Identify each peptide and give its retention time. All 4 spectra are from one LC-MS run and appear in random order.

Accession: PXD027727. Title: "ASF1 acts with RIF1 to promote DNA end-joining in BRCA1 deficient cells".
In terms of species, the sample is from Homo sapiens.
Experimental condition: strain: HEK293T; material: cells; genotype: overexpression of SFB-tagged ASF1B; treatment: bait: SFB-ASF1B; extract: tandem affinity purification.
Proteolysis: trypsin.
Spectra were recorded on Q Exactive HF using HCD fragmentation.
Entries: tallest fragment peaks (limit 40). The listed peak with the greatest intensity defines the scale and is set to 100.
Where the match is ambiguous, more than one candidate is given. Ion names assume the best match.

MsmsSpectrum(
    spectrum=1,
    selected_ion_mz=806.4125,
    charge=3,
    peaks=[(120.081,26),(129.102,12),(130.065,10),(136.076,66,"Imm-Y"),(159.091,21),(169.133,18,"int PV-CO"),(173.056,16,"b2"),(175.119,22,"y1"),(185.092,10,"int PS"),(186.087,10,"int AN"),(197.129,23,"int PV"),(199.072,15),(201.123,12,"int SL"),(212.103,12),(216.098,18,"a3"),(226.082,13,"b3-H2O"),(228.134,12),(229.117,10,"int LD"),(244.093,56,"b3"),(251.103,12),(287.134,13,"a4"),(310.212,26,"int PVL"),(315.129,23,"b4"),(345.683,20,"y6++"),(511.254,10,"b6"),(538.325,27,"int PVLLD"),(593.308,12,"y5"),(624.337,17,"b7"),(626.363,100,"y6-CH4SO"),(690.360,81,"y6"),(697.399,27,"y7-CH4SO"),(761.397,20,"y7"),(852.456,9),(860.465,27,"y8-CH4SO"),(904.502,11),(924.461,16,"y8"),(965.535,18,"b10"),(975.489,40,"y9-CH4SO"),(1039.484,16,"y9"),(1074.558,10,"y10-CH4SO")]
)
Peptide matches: {"N(deam)GAAPVLLDLANEVDYAPSLM(ox)AR": "95%"}
Recorded at 73.1 min

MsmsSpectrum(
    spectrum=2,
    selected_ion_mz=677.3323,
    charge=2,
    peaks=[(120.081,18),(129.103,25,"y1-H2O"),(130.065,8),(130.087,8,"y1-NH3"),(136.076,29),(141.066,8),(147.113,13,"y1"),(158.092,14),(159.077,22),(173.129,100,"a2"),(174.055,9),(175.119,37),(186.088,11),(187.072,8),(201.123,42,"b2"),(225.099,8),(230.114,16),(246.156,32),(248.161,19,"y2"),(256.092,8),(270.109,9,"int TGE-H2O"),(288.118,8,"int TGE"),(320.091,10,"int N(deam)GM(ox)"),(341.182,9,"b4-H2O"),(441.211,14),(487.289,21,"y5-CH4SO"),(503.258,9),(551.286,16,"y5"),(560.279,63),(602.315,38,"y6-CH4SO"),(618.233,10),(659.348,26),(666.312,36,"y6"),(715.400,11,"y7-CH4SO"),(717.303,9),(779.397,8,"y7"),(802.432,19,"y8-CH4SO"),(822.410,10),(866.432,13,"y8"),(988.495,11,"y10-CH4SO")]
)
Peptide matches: {"SLTGESLN(deam)GM(ox)VTK": "99%"}
Recorded at 38.6 min

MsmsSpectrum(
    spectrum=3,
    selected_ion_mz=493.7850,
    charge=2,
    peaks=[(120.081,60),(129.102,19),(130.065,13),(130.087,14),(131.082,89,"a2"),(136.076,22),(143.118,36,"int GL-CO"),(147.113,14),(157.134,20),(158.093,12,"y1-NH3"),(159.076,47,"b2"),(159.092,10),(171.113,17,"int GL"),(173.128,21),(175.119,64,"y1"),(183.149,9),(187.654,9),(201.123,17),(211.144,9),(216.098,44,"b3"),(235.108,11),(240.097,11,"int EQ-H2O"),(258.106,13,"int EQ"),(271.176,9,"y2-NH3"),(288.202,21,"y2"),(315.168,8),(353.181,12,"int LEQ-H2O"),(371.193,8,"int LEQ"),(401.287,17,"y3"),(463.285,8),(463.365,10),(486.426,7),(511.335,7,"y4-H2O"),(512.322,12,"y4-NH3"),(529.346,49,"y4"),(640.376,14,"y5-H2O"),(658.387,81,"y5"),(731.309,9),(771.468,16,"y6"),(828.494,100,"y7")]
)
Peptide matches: {"SAGLEQLLR": "99%"}
Recorded at 66.8 min

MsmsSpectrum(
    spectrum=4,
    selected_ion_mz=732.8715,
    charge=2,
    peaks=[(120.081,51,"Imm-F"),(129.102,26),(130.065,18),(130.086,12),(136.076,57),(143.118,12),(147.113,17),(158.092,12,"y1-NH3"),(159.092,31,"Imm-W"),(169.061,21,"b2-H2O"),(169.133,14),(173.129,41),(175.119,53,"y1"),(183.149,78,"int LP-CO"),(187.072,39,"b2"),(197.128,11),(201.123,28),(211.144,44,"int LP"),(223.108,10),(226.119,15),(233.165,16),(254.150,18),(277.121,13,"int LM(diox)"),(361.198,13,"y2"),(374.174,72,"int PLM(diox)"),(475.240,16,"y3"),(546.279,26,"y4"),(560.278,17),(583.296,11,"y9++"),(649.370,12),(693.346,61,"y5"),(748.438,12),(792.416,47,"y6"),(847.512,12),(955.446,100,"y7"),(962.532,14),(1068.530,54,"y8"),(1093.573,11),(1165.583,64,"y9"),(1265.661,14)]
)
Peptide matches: {"EGLPLM(diox)VFANWR": "90%"}
Recorded at 67.8 min